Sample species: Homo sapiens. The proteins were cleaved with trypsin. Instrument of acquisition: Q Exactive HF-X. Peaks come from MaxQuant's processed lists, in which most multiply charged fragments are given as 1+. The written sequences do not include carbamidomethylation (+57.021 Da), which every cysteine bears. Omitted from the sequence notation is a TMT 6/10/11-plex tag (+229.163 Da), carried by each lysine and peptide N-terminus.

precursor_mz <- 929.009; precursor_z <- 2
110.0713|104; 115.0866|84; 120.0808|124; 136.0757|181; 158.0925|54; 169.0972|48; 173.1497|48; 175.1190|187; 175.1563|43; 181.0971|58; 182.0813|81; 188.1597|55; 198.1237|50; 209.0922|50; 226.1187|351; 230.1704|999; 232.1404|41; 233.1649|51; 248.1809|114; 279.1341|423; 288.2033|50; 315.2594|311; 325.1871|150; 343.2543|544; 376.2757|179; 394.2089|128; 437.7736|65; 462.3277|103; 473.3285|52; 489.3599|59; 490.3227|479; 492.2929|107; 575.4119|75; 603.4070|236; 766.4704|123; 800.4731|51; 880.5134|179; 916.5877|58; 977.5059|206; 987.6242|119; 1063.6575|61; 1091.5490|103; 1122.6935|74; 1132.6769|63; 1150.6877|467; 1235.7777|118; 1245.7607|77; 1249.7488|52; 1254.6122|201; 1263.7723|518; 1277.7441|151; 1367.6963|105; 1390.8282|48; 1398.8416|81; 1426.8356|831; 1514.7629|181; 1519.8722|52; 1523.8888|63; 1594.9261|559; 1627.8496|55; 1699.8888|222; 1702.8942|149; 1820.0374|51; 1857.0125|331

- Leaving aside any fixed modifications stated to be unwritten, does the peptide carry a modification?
  No reportable modification.

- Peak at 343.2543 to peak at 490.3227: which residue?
  The interval measures 147.0684 and matches phenylalanine (F), residue mass 147.0684.

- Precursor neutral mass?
  1856.003 Da [(m/z − 1.00728) × 2].

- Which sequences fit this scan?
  {"LFIYNPTTGEFLGR": "99%"}

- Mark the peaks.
  120.0808 → imm F
136.0757 → imm Y
158.0925 → y1-NH3
175.1190 → y1
230.1704 → tag ion
232.1404 → y2
315.2594 → a1
343.2543 → b1
462.3277 → a2
490.3227 → b2
492.2929 → y4
575.4119 → a3
603.4070 → b3
766.4704 → b4
880.5134 → b5
977.5059 → y9
1091.5490 → y10
1254.6122 → y11
1367.6963 → y12
1514.7629 → y13
1857.0125 → precursor

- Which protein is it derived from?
  Sodium/potassium-transporting ATPase subunit beta-3 (ATP1B3, P54709), residues 18 to 31.

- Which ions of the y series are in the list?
  y1, y2, y4, y9, y10, y11, y12 and y13.